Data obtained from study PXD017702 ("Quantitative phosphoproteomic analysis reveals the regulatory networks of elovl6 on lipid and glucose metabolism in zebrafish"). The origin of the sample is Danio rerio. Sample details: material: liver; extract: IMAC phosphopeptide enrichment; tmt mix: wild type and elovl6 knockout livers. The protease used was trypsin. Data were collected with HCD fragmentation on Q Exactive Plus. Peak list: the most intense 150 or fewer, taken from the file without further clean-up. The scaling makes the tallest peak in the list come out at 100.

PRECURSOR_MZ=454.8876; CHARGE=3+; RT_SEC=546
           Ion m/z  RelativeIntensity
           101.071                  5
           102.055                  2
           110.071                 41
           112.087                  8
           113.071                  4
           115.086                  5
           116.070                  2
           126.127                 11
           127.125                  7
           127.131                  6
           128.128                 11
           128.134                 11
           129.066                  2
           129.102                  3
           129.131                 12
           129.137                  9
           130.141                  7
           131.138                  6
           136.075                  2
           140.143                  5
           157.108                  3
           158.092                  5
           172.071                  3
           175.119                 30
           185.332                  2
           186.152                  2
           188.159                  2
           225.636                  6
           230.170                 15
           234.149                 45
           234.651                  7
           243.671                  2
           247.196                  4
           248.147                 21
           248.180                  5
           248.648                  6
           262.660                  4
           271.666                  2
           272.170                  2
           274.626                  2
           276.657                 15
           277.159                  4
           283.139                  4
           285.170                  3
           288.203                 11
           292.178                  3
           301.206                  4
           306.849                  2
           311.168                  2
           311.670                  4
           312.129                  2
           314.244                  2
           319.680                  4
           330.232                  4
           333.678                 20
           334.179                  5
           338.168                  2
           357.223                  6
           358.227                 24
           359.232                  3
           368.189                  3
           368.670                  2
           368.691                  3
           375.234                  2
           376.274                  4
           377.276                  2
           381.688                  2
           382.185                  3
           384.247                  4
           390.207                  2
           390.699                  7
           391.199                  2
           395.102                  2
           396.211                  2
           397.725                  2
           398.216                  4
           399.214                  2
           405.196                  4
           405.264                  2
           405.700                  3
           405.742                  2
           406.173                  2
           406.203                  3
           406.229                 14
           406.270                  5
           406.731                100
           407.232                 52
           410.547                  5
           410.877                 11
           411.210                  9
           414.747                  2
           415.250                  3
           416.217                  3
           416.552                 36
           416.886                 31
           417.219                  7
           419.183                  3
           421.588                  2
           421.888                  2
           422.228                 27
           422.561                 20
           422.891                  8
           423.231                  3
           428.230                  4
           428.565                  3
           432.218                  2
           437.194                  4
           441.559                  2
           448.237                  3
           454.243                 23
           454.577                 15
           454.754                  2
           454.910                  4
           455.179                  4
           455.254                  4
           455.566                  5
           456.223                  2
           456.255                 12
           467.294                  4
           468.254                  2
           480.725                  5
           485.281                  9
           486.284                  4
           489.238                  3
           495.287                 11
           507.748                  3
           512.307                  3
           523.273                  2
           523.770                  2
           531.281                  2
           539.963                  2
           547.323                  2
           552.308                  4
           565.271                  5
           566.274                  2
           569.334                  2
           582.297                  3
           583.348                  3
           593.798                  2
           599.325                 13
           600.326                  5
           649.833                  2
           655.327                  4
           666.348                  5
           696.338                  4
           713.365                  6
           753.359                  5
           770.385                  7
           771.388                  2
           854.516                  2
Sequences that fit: {"[+229.1629]-QHGNNQS[+79.9663]IR": "almost certain"}
Calculated monoisotopic mass: 1361.6404 Da; Mass error: +0.4 ppm; Share of listed intensity explained: 42%; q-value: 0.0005; From protein: Abl interactor 1a isoform X1 (abi1a, A0A8M3AND6); Protein's organism: Danio rerio; Measured neutral mass: 1361.641 Da; Order not fixed by the main ion series: Q6-S7
What each peak is:
- 101.071: imm. Q
- 110.071: imm. H
- 112.087: imm. R-NH3
- 126.127: reporter ion
- 127.125: reporter ion
- 127.131: reporter ion
- 128.128: reporter ion
- 128.134: reporter ion
- 129.131: reporter ion
- 129.137: reporter ion
- 130.141: reporter ion
- 131.138: reporter ion
- 157.108: y1-H2O
- 158.092: y1-NH3
- 175.119: y1
- 230.170: cleaved tag
- 248.147: b2++
- 248.648: b2++ isotope
- 276.657: b3++
- 277.159: b3++ isotope
- 288.203: y2
- 330.232: a1
- 333.678: b4++
- 334.179: b4++ isotope
- 357.223: y3-H3PO4
- 358.227: b1
- 359.232: b1 isotope
- 382.185: b5-NH3++
- 390.699: b5++
- 391.199: b5++ isotope
- 406.173: y6++
- 422.228: prec-H3PO4+++
- 422.561: prec-H3PO4+++ isotope
- 422.891: prec-H3PO4+++ 2nd isotope
- 437.194: y3-H2O
- 467.294: a2
- 485.281: y4-H3PO4
- 486.284: y4-H3PO4 isotope
- 489.238: b7-H3PO4++
- 495.287: b2
- 552.308: b3
- 599.325: y5-H3PO4
- 600.326: y5-H3PO4 isotope
- 666.348: b4
- 713.365: y6-H3PO4
- 770.385: y7-H3PO4
- 771.388: y7-H3PO4 isotope